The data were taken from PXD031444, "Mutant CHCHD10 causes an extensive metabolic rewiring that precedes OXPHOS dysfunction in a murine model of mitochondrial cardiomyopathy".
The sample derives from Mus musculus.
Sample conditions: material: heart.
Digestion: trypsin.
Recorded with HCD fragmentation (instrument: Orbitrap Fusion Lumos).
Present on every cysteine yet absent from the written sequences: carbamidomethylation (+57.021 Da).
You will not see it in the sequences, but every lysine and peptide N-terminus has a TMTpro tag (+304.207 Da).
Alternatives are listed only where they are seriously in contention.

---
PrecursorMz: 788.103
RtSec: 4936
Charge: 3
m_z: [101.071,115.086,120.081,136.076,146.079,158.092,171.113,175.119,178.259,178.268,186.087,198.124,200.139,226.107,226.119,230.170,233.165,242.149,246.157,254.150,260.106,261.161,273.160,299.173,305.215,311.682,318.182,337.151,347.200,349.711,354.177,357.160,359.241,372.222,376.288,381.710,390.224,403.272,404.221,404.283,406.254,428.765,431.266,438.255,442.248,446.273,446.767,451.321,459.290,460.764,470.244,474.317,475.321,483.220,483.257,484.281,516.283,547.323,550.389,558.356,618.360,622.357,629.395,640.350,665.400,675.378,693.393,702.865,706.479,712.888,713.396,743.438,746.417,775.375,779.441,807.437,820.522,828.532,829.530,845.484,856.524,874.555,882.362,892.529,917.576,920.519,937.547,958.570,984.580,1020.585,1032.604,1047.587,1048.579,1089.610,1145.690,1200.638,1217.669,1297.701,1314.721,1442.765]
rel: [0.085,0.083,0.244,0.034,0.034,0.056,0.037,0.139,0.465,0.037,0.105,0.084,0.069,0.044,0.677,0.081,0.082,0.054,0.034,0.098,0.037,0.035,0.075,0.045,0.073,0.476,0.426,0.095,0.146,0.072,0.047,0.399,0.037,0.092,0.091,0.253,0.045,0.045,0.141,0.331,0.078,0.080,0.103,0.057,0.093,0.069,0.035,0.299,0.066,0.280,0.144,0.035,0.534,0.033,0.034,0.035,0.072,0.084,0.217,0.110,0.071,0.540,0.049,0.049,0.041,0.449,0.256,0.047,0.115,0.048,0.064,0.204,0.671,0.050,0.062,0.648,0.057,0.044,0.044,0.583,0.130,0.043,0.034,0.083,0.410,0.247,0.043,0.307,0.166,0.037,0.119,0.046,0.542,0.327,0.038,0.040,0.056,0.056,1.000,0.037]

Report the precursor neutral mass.
Result 2361.287 Da; calc: (m/z − 1.00728) × 3.

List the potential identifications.
  VAM[+15.9949]ANIQPQMLVAGATSIAR [almost certain]

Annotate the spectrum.
imm Q (101.07) | y1-NH3 (158.09) | internal VA (171.11) | y1 (175.12) | internal AN (186.09) | internal QP-CO (198.12) | internal QP (226.12) | internal IQ (242.15) | y2 (246.16) | internal QM (260.11) | internal ANI (299.17) | intact tag (305.22) | internal QPQ (354.18) | internal PQM (357.16) | y3 (359.24) | a1 (376.29) | b1 (404.28) | y4 (446.27) | internal PQML (470.24) | b2 (475.32) | y5 (547.32) | b3-CH4SO (558.36) | y6 (618.36) | b3 (622.36) | b4-CH4SO (629.40) | internal PQMLVA (640.35) | a4 (665.40) | y7 (675.38) | b4 (693.39) | y14-H2O^2+ (712.89) | b5-CH4SO (743.44) | y8 (746.42) | a5 (779.44) | b5 (807.44) | y9 (845.48) | b6-CH4SO (856.52) | a6 (892.53) | b6 (920.52) | y10 (958.57) | b7-CH4SO (984.58) | a7 (1020.59) | b7 (1048.58) | y11 (1089.61) | y12-NH3 (1200.64) | y12 (1217.67) | y13-NH3 (1297.70) | y13 (1314.72)